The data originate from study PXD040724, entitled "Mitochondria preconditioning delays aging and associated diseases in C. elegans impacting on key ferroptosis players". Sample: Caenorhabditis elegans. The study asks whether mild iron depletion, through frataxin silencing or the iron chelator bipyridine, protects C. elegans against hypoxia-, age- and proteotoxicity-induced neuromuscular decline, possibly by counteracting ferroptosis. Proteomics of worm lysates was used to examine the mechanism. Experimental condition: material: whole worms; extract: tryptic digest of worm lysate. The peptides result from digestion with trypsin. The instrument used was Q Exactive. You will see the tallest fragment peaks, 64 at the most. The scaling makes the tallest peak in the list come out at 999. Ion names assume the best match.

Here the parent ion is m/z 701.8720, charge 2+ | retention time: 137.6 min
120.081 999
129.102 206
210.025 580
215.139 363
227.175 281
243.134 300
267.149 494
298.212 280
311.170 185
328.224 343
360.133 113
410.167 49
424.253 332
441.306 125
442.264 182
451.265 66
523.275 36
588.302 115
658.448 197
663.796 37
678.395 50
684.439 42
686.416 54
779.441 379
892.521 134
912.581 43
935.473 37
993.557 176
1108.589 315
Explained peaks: 451.265 -> y3 +YIR, 678.395 -> y5 +NI, 779.441 -> y6 +T, 892.521 -> y7 +L, 993.557 -> y8 +T, 1108.589 -> y9 +D, 410.167 -> b3 +FFD, 267.149 -> a2, 215.139 -> internal TL, 442.264 -> internal LTNI, 120.081 -> immonium F
Putative peptide: FFDTLTNIYIR
Conf.: secure
Runners-up: none
Modified residues: none | Molecular formula: C67H99N15O18 | Precursor error: +0.1 ppm | Matched intensity: 49% | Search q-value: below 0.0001 | Neutral mass: 1401.729 Da